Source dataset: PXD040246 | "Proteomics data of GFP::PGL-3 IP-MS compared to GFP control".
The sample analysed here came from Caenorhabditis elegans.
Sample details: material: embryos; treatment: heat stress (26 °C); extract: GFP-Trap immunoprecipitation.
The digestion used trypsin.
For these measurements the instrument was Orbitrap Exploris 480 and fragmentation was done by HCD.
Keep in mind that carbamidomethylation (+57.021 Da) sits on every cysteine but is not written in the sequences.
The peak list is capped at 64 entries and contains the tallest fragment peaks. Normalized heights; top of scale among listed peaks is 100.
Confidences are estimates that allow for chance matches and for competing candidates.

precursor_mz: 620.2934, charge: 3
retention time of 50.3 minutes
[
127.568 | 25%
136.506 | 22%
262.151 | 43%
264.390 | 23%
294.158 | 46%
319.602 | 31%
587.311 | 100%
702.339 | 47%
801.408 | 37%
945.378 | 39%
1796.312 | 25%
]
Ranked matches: {"QNSEELEDLVDPLDSR": "strong"}
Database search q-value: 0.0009; Taxon: Caenorhabditis elegans; Observed mass: 1857.858 Da; Order taken from the database: Q1-D8, P12-D14, S15-R16
Marked peaks: 262.151: y2 | 294.158: y5^2+ | 587.311: y5 | 702.339: y6 | 801.408: y7 | 945.378: b8